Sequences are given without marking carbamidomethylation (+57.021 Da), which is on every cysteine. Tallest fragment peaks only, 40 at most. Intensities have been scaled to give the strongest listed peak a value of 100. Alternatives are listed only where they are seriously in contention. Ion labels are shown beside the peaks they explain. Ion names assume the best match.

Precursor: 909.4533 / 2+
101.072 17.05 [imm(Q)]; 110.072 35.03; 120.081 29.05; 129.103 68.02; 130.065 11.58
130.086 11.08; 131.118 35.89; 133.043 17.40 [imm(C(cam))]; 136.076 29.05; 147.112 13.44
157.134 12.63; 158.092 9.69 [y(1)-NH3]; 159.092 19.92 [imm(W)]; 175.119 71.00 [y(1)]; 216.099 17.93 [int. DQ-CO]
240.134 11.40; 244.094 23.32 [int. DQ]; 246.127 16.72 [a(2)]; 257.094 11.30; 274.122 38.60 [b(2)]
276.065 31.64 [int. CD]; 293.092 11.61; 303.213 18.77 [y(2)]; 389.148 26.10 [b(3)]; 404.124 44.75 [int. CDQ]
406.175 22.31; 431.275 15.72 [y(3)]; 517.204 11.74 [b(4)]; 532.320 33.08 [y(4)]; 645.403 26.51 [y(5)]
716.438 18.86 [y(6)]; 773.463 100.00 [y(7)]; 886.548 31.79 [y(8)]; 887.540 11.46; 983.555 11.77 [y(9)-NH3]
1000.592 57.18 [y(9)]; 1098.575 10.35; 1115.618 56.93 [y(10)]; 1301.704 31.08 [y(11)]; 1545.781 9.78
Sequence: ICDQWDNLGALTQKR
Assignment confidence: secure
Runners-up: n/a
Molecular formula: C77H124N24O25S
Calculated monoisotopic mass: 1816.8890 Da
Error: +1.7 ppm
Share of listed intensity explained: 69%
Bond coverage: 13 of 14
Protein's organism: Homo sapiens
Neutral mass: 1816.892 Da
Order taken from the database: I1-C2

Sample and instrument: The sample under study is from Homo sapiens. Enzymatic digestion was performed using trypsin. How were the ions fragmented? By HCD.